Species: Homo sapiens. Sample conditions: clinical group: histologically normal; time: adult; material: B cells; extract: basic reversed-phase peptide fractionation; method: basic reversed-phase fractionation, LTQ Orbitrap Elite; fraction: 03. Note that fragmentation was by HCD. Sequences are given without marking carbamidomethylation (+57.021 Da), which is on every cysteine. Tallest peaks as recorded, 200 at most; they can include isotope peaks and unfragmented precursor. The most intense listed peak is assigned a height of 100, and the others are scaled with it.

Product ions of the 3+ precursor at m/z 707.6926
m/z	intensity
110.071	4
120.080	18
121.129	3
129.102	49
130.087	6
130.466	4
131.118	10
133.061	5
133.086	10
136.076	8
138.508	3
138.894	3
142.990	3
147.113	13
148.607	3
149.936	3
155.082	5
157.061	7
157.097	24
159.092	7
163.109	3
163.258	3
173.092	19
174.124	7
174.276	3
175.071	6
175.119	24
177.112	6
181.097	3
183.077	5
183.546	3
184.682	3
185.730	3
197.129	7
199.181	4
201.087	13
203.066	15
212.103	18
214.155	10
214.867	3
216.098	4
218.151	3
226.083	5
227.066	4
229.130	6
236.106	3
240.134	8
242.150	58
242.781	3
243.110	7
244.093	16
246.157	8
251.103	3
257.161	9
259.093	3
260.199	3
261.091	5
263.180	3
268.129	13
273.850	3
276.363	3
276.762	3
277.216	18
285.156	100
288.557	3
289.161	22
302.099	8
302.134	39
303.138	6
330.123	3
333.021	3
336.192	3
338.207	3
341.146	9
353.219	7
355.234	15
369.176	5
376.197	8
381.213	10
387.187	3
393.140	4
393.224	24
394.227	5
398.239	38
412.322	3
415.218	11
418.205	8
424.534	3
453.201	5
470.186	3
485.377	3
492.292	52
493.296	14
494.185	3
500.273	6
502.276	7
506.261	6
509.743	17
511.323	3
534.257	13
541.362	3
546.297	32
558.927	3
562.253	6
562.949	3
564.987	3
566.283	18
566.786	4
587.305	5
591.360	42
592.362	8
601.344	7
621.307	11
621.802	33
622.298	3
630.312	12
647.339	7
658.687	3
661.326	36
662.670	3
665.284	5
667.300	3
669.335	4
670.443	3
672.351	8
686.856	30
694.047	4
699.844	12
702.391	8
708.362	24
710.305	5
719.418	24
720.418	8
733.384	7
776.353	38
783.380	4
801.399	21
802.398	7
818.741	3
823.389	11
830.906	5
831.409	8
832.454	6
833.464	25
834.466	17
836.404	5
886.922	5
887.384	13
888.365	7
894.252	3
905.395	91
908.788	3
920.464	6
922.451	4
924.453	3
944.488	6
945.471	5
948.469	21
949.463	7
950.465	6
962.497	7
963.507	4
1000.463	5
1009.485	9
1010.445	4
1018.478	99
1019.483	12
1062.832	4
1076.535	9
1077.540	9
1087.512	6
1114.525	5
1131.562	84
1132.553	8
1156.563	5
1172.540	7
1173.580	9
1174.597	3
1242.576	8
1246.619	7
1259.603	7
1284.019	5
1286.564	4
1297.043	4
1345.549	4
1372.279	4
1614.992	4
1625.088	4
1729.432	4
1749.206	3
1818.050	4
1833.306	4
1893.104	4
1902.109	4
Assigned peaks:
mz,ion
175.119,y1
246.157,y2
393.224,y3
492.292,y4
591.360,y5
719.418,y6
833.464,y7
962.497,y8
1076.535,y9
587.305,y10²⁺
203.066,b2
302.134,b3
415.218,b4
672.351,b6
801.399,b7
948.469,b8
229.130,y2-NH3
376.197,y3-NH3
702.391,y6-NH3
944.488,y8-H2O
945.471,y8-NH3
1156.563,y10-NH3
783.380,b7-H2O
175.071,a2
341.146,int(PNE)
369.176,int(KEE-H2O)
387.187,int(KEE)
500.273,int(IKEE)
534.257,int(KEEF)
120.080,Imm-F
303.138,b3 isotope
394.227,y3 isotope
493.296,y4 isotope
592.362,y5 isotope
720.418,y6 isotope
802.398,b7 isotope
834.466,y7 isotope
963.507,y8 isotope
1077.540,y9 isotope
Sequences that fit:
#1 SDVIKEEFPNENQVVFAR, probability 99%
Mods: none; Chemical formula: C94H145N25O31; Calculated mass: 2120.0538 Da; Share of listed intensity explained: 24%; Bond coverage: 15 of 17; Order taken from the database: S1-D2, K5-E6